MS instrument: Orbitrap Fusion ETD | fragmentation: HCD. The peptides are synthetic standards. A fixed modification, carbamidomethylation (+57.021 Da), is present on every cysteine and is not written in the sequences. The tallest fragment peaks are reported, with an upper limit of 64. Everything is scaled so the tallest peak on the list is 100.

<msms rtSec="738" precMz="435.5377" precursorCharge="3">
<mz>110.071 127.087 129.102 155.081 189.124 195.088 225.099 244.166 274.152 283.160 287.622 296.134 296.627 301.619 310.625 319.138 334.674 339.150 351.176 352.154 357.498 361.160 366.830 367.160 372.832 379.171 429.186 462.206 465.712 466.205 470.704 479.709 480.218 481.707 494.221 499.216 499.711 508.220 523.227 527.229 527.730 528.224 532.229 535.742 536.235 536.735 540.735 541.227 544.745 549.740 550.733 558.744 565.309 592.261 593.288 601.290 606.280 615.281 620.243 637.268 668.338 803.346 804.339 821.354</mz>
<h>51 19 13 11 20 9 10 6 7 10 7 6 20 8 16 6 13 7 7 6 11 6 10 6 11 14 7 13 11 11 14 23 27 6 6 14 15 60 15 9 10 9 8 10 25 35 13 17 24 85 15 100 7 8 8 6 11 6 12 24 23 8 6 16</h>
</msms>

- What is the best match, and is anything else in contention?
  1. GPSHSGNPSHGTLG (secure)

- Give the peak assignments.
  y2 189.124, y7 668.338, y7 2+ 334.674, b2 155.081, b4 379.171, b5 466.205, b6 523.227, b7 637.268, b7 2+ 319.138, b9 821.354, b10 2+ 479.709, b11 2+ 508.220, b12 2+ 558.744, b13 2+ 615.281, b4-H2O 361.160, b7-NH3 620.243, b7-NH3 2+ 310.625, b9-H2O 803.346, b10-H2O 2+ 470.704, b11-H2O 2+ 499.216, b11-NH3 2+ 499.711, b12-H2O 2+ 549.740, b13-H2O 2+ 606.280, a2 127.087, a4 351.176, int(HG) 195.088, int(SH) 225.099, int(HGT) 296.134, int(PSHGT) 480.218, H immonium 110.071, b9-H2O iso1 804.339